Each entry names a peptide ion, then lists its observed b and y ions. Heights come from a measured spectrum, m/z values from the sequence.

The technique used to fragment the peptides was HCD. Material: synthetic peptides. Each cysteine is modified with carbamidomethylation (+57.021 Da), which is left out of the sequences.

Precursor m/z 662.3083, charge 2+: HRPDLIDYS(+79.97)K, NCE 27
1) 147.113;130 = y1
2) 294.167;320 = b2
3) 314.111;70 = y2
4) 424.225;90 = b7(2+)
5) 477.174;60 = y3
6) 505.756;50 = b8(2+)
7) 506.247;300 = b4
8) 592.201;60 = y4
9) 619.331;110 = b5
10) 732.415;290 = b6
11) 818.370;70 = y6
12) 847.442;1000 = b7
13) 1010.505;160 = b8
14) 1030.449;100 = y8

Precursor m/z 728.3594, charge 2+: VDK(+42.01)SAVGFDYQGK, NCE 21
1) 147.113;20 = y1
2) 204.134;110 = y2
3) 215.103;20 = b2
4) 332.193;60 = y3
5) 385.208;320 = b3
6) 472.240;120 = b4
7) 495.256;70 = y4
8) 543.277;250 = b5
9) 610.283;140 = y5
10) 621.312;370 = y11(2+)
11) 642.346;340 = b6
12) 678.825;110 = y12(2+)
13) 699.367;60 = b7
14) 757.352;120 = y6
15) 814.373;1000 = y7
16) 846.436;60 = b8
17) 913.441;460 = y8
18) 961.463;30 = b9
19) 984.479;280 = y9
20) 1071.510;420 = y10
21) 1124.526;30 = b10
22) 1241.616;30 = y11
23) 1252.584;70 = b11

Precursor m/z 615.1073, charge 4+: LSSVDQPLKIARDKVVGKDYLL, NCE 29
1) 132.102;92 = y1
2) 201.123;250 = b2
3) 245.186;53 = y2
4) 610.040;26 = y16(3+)
5) 652.726;53 = y17(3+)
6) 653.380;39 = y11(2+)
7) 688.898;26 = y12(2+)
8) 691.069;197 = y18(3+)
9) 708.393;39 = y6
10) 724.091;145 = y19(3+)
11) 738.414;224 = b20(3+)
12) 745.440;39 = y13(2+)
13) 753.102;1000 = y20(3+)
14) 776.109;92 = b21(3+)
15) 776.446;211 = b14(2+)
16) 782.113;974 = y21(3+)
17) 807.461;53 = y7
18) 809.488;39 = y14(2+)
19) 906.529;26 = y8
20) 914.556;211 = y16(2+)
21) 978.586;26 = y17(2+)
22) 1034.625;13 = y9
23) 1036.099;66 = y18(2+)